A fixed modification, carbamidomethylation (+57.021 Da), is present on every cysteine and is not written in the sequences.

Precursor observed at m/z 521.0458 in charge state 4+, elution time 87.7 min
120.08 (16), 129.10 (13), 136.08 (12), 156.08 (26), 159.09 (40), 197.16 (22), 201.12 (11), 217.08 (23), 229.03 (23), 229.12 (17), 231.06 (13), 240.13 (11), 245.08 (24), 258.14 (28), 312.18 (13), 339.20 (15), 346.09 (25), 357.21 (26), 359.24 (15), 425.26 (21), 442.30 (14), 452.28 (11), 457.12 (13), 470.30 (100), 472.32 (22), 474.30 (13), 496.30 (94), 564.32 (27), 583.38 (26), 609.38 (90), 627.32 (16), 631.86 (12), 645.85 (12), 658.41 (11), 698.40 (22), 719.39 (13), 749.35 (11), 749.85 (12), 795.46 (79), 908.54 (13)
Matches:
- KVQLANQIYDLVDRHLR	60%
- another sequence or form	40%
Peak assignments: {"136.08": "imm(Y)", "339.20": "b3-NH3", "425.26": "y3", "452.28": "b4-NH3", "795.46": "y6", "908.54": "y7"}
Looks chimeric with: KEVLLDEDDDLWIALRH, charge 4, m/z 520.77; its peaks: y1 156.08, b2 258.14, y2 312.18, b3 357.21, b4 470.30, y4 496.30, b5 583.38, y5 609.38, b6 698.40

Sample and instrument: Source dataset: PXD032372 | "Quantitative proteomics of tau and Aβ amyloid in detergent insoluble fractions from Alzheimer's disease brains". organism=Homo sapiens. Cleaved with Lys-N. Acquisition details: instrument Orbitrap Eclipse, fragmentation HCD.